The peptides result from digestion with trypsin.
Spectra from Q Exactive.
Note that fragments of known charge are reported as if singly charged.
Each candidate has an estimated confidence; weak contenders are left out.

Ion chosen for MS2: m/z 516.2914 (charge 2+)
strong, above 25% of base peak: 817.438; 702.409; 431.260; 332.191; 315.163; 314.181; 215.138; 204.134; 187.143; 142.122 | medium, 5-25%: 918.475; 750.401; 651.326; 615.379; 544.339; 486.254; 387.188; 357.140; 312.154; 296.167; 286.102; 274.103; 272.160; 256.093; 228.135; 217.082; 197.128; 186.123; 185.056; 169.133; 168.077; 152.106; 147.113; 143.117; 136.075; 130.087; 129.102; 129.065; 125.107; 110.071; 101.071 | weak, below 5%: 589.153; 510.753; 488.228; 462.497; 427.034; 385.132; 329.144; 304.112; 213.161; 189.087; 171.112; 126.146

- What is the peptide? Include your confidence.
  LTDSALVQGK (prob. 99%)

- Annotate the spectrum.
  187.143: a2; 817.438: y8; 332.191: y3; 215.138: b2; 315.163: y3-17; 431.260: y4; 204.134: y2; 702.409: y7; 314.181: y3-18; 918.475: y9; 544.339: y5; 387.188: int. DSAL; 274.103: int. DSA; 615.379: y6; 129.102: y1-18; 147.113: y1; 197.128: b2-18; 256.093: int. DSA-18; 272.160: int. SAL; 312.154: b3-18; 228.135: int. VQ; 217.082: int. TD; 286.102: int. TDS-18; 101.071: immonium Q; 130.087: y1-17; 186.123: y2-18; 189.087: int. TD-28; 488.228: b5; 304.112: int. TDS; 213.161: int. LV

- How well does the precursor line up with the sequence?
  The theoretical m/z is 516.2902, which gives an error of +2.3 ppm.

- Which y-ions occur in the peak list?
  y1, y2, y3, y4, y5, y6, y7, y8 and y9.